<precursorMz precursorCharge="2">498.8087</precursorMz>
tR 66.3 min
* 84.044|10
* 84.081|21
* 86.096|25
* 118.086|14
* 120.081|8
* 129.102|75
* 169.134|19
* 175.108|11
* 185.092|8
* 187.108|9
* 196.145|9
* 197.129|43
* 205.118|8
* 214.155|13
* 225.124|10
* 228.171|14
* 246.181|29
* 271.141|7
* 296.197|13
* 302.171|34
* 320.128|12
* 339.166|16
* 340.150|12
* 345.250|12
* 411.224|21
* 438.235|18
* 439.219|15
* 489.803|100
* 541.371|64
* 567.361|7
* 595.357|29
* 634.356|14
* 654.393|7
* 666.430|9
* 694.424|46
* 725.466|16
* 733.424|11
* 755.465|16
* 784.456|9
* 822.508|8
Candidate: QLDVPVVKV
Confidence: 99%
Alternative assignments: n/a
Elemental formula: C46H81N11O13
Calculated monoisotopic mass: 995.6015 Da
Explained intensity: 62%
Bond coverage: 5 of 8
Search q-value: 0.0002
Order not fixed by the main ion series: Q1-L2, D3-V4, P5-V6
Fragment ions:
| m/z | ion |
|---|---|
| 84.04 | Q-NH3 immonium |
| 84.08 | K-NH3 immonium |
| 86.10 | L/I immonium |
| 118.09 | y1+ |
| 169.13 | internal VP-CO |
| 197.13 | internal VP |
| 214.16 | a2+ |
| 225.12 | b2-NH3+ |
| 228.17 | y2-H2O+ |
| 246.18 | y2+ |
| 296.20 | internal VPV |
| 339.17 | b3-H2O+ |
| 340.15 | b3-NH3+ |
| 345.25 | y3+ |
| 411.22 | internal DVPV |
| 438.24 | b4-H2O+ |
| 439.22 | b4-NH3+ |
| 489.80 | precursor-H2O++ |
| 541.37 | y5+ |
| 634.36 | b6-H2O+ |
| 733.42 | b7-H2O+ |
| 755.47 | y7+ |

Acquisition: The biological material was derived from Homo sapiens. Sample conditions: run type: fraction series; strain: SK-N-MC expressing HLA-A*02:01; material: cells; health: Ewing sarcoma; treatment: interferon gamma; dose: 100 IU/mL; time: 24 h; extract: HLA class I peptides (bb7.2 immunoprecipitation); fraction: 1. There was no protease digestion in this experiment. Fragmentation: HCD; instrument: Orbitrap Fusion.